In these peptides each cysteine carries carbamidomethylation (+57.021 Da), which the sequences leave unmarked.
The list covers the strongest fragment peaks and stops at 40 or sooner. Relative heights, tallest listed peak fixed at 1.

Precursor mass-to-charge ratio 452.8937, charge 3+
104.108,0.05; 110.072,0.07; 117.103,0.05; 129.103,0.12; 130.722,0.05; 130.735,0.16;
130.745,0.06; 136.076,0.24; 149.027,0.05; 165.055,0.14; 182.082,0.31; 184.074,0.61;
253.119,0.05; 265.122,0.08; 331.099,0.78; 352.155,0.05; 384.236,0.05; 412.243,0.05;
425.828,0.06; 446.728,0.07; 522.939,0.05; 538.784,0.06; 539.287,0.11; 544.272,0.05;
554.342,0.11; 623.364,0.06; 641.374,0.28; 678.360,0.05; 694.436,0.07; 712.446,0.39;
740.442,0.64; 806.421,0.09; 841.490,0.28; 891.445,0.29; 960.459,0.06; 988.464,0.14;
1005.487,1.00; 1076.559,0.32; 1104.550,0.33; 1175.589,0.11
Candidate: RKNEPEHNVAY
Est. probability: 0.90
Elemental formula: C58H89N19O19 | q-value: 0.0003 | Protein: E3 ubiquitin-protein ligase CHFR (CHFR, Q96EP1) | Precursor neutral mass: 1355.659 Da
Annotation:
104.108,0.05 "unassigned"; 110.072,0.07 "imm. H"; 117.103,0.05 "unassigned"; 129.103,0.12 "unassigned"; 130.722,0.05 "unassigned"; 130.735,0.16 "unassigned";
130.745,0.06 "unassigned"; 136.076,0.24 "imm. Y"; 149.027,0.05 "unassigned"; 165.055,0.14 "unassigned"; 182.082,0.31 "y1"; 184.074,0.61 "unassigned";
253.119,0.05 "y2"; 265.122,0.08 "unassigned"; 331.099,0.78 "unassigned"; 352.155,0.05 "unassigned"; 384.236,0.05 "unassigned"; 412.243,0.05 "unassigned";
425.828,0.06 "unassigned"; 446.728,0.07 "unassigned"; 522.939,0.05 "unassigned"; 538.784,0.06 "unassigned"; 539.287,0.11 "unassigned"; 544.272,0.05 "b9-NH3^2+";
554.342,0.11 "unassigned"; 623.364,0.06 "unassigned"; 641.374,0.28 "unassigned"; 678.360,0.05 "unassigned"; 694.436,0.07 "unassigned"; 712.446,0.39 "unassigned";
740.442,0.64 "unassigned"; 806.421,0.09 "unassigned"; 841.490,0.28 "unassigned"; 891.445,0.29 "b7"; 960.459,0.06 "unassigned"; 988.464,0.14 "b8-NH3";
1005.487,1.00 "b8"; 1076.559,0.32 "a9"; 1104.550,0.33 "b9"; 1175.589,0.11 "b10"
Likely interfering peptide: VQRVASVM[Oxidation], 2+, precursor 453.25. Ions: y2 265.122, y3 352.155, b3 384.236, b5 554.342, b6 641.374, y6 678.360, b7 740.442, y7 806.421

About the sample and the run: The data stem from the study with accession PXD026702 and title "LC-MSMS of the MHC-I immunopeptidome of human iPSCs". The sample derives from Homo sapiens. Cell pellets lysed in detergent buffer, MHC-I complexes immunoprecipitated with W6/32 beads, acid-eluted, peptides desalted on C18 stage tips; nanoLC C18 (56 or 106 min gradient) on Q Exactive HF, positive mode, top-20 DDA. These peptides were analyzed without prior protease digestion. Note that the instrument was Q Exactive HF.